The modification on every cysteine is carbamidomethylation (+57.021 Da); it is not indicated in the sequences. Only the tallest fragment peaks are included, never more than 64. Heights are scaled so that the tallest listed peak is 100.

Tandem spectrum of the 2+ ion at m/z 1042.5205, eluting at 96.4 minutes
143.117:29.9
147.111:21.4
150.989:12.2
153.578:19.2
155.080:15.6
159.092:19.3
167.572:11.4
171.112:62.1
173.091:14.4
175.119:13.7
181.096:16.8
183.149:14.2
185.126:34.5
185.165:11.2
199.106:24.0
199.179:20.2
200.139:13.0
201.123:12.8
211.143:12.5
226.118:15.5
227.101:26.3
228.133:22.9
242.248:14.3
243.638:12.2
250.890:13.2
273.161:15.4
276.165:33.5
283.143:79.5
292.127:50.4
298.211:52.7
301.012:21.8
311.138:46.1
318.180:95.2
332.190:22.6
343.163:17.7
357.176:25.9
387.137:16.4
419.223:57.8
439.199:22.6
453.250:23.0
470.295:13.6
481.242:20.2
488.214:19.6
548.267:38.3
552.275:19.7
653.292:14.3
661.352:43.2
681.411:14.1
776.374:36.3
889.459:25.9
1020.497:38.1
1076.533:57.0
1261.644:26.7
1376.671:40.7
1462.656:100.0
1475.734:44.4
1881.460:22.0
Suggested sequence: AVFYQVDLQMIDLESNAK
Estimated confidence: 0.99
Runners-up: none close
Mods: none
Molecular formula: C93H146N22O30S
Matched intensity: 45%
Cleavages seen: 14 of 17
Protein: Penicillin-binding protein activator LpoB (NITMOv2_3177, A0A0K2GF46)
Taxon: Nitrospira moscoviensis
Observed mass: 2083.026 Da
Interpreted peaks: {"143.117": "a2", "147.111": "y1", "171.112": "b2", "200.139": "y2-H2O", "201.123": "y2-NH3", "318.180": "b3", "332.190": "y3", "343.163": "int QVD", "357.176": "int DLQ", "419.223": "y4", "439.199": "int FYQ", "453.250": "a4", "481.242": "b4", "488.214": "int DLQM", "548.267": "y5", "661.352": "y6", "776.374": "y7", "889.459": "y8", "1020.497": "y9", "1261.644": "y11", "1376.671": "y12", "1475.734": "y13"}

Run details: Origin (species): Nitrospira moscoviensis. Recorded for this sample: run type: fraction series; strain: M-1; genome: NZ_CP011801.1; material: cells; medium: NOB mineral salts medium with nitrite; setting: membrane bioreactor, steady state; extract: soluble protein fraction, high pH reversed-phase fractionated; fraction: high pH fraction 8. Digest: trypsin. Mass spectrometer used: Q Exactive.